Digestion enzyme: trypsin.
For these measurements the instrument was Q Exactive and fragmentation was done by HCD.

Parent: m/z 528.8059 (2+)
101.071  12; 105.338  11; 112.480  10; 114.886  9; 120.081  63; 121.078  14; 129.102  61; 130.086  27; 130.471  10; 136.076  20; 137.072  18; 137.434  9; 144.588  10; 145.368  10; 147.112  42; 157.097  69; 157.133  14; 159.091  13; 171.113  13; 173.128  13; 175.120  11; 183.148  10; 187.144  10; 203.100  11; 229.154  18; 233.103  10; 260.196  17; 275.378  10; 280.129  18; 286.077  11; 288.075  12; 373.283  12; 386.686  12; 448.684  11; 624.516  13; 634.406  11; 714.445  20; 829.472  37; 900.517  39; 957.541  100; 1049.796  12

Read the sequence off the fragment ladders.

Converting the precursor at m/z 528.8059 (2+) to neutral mass gives 1055.597 Da.

y ladder from the C-terminus, baseline water + proton = 19.018:
y1 147.112: +128.094 = K
y2 260.196: +113.084 = L/I
y3 373.283: +113.087 = L/I
y ion 714.445: +341.162 = a gap that this step does not resolve
y ion 829.472: +115.027 = D
y ion 900.517: +71.045 = A
y ion 957.541: +57.024 = G
From the final y ion to the full peptide (MH+): 99.06 = V

Combined: VGAD<gap 341.162>LLK. These steps give only the mass of each gap. Mass does not tell L from I, so L stands for either.

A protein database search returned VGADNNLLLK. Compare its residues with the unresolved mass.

341.162 = NNL (calculated 341.170)
The whole peptide comes to 1055.598 Da, against 1055.597 measured.

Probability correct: 0.99
Fragment matches:
- 129.102: a2
- 130.086: y1-NH3
- 147.112: y1
- 157.097: b2
- 260.196: y2
- 373.283: y3
- 714.445: y6
- 829.472: y7
- 900.517: y8
- 957.541: y9